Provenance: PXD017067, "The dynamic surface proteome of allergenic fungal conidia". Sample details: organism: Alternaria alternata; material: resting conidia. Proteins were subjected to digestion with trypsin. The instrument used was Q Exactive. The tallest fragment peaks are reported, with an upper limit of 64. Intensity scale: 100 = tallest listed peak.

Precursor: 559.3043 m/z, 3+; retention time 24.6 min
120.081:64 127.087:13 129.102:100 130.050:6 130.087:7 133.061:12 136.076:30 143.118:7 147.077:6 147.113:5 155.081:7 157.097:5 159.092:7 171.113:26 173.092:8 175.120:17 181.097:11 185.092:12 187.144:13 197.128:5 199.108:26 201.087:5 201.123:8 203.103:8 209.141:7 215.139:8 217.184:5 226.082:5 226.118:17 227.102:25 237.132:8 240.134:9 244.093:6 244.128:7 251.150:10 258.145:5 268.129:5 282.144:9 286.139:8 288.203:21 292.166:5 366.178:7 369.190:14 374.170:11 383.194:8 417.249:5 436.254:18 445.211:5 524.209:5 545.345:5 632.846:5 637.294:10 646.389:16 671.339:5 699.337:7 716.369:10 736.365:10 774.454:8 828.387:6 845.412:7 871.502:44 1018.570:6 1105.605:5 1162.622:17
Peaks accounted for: {"175.12": "y1", "288.20": "y2", "417.25": "y3", "545.35": "y4", "646.39": "y5", "774.45": "y6", "871.50": "y7", "436.25": "y7^2+", "1018.57": "y8", "1105.61": "y9", "1162.62": "y10", "199.11": "b2", "181.10": "b2-H2O", "282.14": "b3-H2O", "383.19": "b4-H2O", "171.11": "a2", "240.13": "int. IGS-H2O", "258.15": "int. IGS", "120.08": "immonium F"}
Interpretation: PTTTIGSFPQTKEIR (99%)
Formula: C74H122N20O24
Precursor mass error: -1.8 ppm
Intensity explained: 40%
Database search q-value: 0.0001
Observed mass: 1674.891 Da
Cleavage: one end was not made by the enzyme